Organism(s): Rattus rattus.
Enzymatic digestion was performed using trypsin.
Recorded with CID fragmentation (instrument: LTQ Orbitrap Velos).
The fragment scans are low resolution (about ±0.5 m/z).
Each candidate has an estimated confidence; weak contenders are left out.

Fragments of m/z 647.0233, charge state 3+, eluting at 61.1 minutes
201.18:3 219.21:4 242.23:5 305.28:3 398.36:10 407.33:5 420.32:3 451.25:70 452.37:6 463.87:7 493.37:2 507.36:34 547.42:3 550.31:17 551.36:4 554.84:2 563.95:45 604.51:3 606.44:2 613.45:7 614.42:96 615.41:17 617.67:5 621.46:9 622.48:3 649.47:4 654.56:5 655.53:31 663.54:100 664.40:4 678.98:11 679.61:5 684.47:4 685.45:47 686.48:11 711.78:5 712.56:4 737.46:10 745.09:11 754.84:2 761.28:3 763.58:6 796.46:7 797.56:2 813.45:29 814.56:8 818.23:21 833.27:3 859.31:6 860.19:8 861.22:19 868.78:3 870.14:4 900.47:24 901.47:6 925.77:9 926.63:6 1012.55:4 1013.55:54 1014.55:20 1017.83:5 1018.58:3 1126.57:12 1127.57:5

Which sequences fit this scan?
1. [iTRAQ8plex]-DTSEYIIQAYK[iTRAQ8plex] 99%

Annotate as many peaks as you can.
y2: 614.42
y3: 685.45
y4: 813.45
y4(2+): 407.33
y5(2+): 463.87
b1: 420.32
b4: 737.46
b5: 900.47
b6: 1013.55
b6(2+): 507.36
b7: 1126.57
b7(2+): 563.95
b9(2+): 663.54
b10(2+): 745.09
y4-NH3: 796.46
b7-H2O(2+): 554.84
a2: 493.37
y2 M+1: 615.41
y3 M+1: 686.48
y4-NH3 M+1: 797.56
y4 M+1: 814.56
b5 M+1: 901.47
b6 M+1: 1014.55
b7 M+1: 1127.57

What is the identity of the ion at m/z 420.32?
The signal at m/z 420.32 is annotated b1: the first residue (D), charge 1+.

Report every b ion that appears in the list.
b1, b4, b5, b6, b7, b9 and b10.

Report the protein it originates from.
N-alpha-acetyltransferase 25, NatB auxiliary subunit (Naa25, Q6QI44, Rattus norvegicus), residues 576 to 586.